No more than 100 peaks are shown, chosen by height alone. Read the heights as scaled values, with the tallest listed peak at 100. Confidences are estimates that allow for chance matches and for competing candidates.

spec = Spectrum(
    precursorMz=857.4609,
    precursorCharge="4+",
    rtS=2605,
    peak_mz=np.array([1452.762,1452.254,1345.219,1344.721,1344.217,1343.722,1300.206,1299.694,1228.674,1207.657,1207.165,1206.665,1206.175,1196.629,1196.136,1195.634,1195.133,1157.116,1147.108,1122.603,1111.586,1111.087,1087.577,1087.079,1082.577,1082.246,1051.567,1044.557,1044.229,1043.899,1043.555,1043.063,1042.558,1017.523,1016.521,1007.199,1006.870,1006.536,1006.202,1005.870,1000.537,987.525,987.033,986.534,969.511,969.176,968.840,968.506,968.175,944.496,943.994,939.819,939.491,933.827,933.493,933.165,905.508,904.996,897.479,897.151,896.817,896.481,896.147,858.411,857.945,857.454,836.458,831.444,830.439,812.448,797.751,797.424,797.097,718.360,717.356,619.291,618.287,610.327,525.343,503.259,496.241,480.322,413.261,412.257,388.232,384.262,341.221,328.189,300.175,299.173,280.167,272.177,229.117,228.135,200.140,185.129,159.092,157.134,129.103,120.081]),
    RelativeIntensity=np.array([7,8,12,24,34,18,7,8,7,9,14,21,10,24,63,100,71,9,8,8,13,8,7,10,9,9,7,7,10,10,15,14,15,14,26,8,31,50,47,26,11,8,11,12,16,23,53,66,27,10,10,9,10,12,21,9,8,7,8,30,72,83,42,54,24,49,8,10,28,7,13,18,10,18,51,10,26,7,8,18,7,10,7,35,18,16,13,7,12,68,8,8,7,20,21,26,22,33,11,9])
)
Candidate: ALNLLSEPSLPAHFVRPPSGDLVWIVDDAAAR
Estimated confidence: 99%
Backbone bonds with an ion: 16 of 31 | Taxon: Nitratidesulfovibrio vulgaris
Labelled peaks: 120.081 = immonium F, 157.134 = a2, 159.092 = immonium W, 185.129 = b2, 200.140 = internal-LN-CO, 228.135 = internal-LN, 272.177 = internal-WI-CO, 299.173 = b3, 300.175 = internal-WI, 328.189 = internal-DLV, 341.221 = internal-LNL, 384.262 = a4, 388.232 = y4, 412.257 = b4, 413.261 = b4 13C, 503.259 = y5, 525.343 = b5, 618.287 = y6, 619.291 = y6 13C, 717.356 = y7, 718.360 = y7 13C, 797.097 = y22 3+, 830.439 = y8, 831.444 = y8 13C, 896.147 = y25 3+, 896.481 = y25 3+ 13C, 896.817 = y25 3+ 13C2, 897.151 = y25 3+ 13C3, 968.175 = y27 3+, 968.506 = y27 3+ 13C, 968.840 = y27 3+ 13C2, 969.176 = y27 3+ 13C3, 1005.870 = y28 3+, 1006.202 = y28 3+ 13C, 1006.536 = y28 3+ 13C2, 1006.870 = y28 3+ 13C3, 1016.521 = y9, 1017.523 = y9 13C, 1042.558 = b20 2+, 1043.063 = b20 2+ 13C, 1111.087 = y20 2+, 1111.586 = y20 2+ 13C, 1195.133 = y22 2+, 1195.634 = y22 2+ 13C, 1196.136 = y22 2+ 13C2, 1196.629 = y22 2+ 13C3, 1206.175 = b23 2+, 1206.665 = b12, 1228.674 = y11, 1343.722 = b13, 1344.721 = b13 13C

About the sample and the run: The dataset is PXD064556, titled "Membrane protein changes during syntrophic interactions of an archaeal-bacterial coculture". Organisms in this study: Nitratidesulfovibrio vulgaris str. Hildenborough and Methanococcus maripaludis S2. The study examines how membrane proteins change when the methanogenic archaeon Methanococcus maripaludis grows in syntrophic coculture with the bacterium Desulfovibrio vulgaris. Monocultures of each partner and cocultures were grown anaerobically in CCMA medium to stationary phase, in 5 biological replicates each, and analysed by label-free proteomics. Experimental condition: material: whole cells; medium: CCMA medium, anaerobic, 37 °C; time: stationary phase. The protein sample was treated with trypsin for digestion. Acquisition details: instrument Orbitrap Exploris 480, fragmentation HCD.